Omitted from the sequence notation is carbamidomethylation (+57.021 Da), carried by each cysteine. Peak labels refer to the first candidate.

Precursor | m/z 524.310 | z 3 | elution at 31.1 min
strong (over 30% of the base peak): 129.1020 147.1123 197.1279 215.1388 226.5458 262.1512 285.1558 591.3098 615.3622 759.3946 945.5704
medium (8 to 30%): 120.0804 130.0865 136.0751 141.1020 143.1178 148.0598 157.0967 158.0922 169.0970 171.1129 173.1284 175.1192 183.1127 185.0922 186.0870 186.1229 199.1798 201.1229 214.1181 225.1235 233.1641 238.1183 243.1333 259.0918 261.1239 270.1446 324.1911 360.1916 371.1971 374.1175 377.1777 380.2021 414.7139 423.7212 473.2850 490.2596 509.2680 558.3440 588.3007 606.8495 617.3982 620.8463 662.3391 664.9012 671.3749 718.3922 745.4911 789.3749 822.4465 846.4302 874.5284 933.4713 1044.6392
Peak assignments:
147.1123 → y1 +K
617.3982 → y5
745.4911 → y6 +K
874.5284 → y7 +E
945.5704 → y8 +A
473.2850 → y8++
1044.6392 → y9 +V
558.3440 → y10++ +A
615.3622 → y11++ +N
664.9012 → y12++ +V
243.1333 → b2 +EL
129.1020 → y1-H2O
130.0865 → y1-NH3
606.8495 → y11-NH3++
225.1235 → b2-H2O
324.1911 → b3-H2O
509.2680 → b5-H2O
215.1388 → a2
285.1558 → int(VNA)
Candidates:
1. ELVNAVAEKTQLKK 99%
Mods: none; Molecular formula: C69H123N19O22; Calculated mass: 1569.9090 Da; Backbone bonds with an ion: 9 of 13; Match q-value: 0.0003; Protein match: HU family DNA-binding protein (CBS1_08035, A0ABX5QTF4); Protein positions: 5-18; Protein's organism: Fervidobacterium changbaicum; Observed mass: 1569.908 Da; Order not fixed by the main ion series: E1-L2, T10-K13

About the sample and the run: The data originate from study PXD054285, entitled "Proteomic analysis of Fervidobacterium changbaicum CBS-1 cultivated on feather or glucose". Organism(s): Fervidobacterium changbaicum. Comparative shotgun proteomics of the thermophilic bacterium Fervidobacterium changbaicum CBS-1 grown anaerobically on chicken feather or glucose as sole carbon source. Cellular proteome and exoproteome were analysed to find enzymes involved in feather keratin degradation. Recorded for this sample: strain: CBS-1; genome: CP026721. Proteins were cut into peptides with trypsin. Run on Orbitrap Exploris 480.